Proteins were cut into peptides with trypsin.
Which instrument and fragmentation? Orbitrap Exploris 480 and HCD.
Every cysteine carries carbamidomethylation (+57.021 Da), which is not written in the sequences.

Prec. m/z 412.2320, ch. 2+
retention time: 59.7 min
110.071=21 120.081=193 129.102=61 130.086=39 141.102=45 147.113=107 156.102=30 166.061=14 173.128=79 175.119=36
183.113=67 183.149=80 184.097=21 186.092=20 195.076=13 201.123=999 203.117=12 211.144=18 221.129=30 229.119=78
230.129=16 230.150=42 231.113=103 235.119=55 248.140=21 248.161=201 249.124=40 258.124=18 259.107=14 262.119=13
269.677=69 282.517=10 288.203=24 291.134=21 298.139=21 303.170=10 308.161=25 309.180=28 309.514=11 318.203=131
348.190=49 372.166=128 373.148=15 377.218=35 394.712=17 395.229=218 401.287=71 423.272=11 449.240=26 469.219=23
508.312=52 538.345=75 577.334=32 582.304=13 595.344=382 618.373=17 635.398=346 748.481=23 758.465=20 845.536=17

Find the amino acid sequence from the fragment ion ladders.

Precursor record: m/z 412.2320 | charge 2+ | neutral mass 822.449 Da.

Here is the y series, read from the C-terminus and starting from water plus a proton (19.018):
y1 147.113: +128.095 = K
y2 248.161: +101.048 = T
y3 395.229: +147.068 = F
y4 508.312: +113.083 = L/I
y5 595.344: +87.032 = S
Final y -> MH+: 228.11 = a gap that could be D + L/I, or E + V, or M + P

The steps fix <gap 228.11>SLFTK, where a mass stands for residues that they leave open. L is written for L/I.

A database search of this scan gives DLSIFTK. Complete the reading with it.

Gap 228.11 -> DL (228.111)
Total: 822.449 Da calculated, 822.449 Da from the precursor.

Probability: 99%
Peak assignments: 147.113 [y(1) +K] | 248.161 [y(2) +T] | 395.229 [y(3) +F] | 508.312 [y(4) +I] | 595.344 [y(5) +S] | 229.119 [b(2) +DL] | 129.102 [y(1)-H2O] | 130.086 [y(1)-NH3] | 230.150 [y(2)-H2O] | 377.218 [y(3)-H2O] | 577.334 [y(5)-H2O] | 298.139 [b(3)-H2O] | 201.123 [a(2)] | 221.129 [int FT-CO] | 231.113 [int FT-H2O] | 249.124 [int FT] | 348.190 [int SIF] | 449.240 [int SIFT] | 120.081 [imm. F]
Apparently also in the isolation window: QFNPLPHLIR, 3+, precursor 412.24. Ions: 175.119 [y(1)] | 288.203 [y(2)] | 401.287 [y(3)] | 538.345 [y(4)] | 635.398 [y(5)] | 748.481 [y(6)] | 845.536 [y(7)]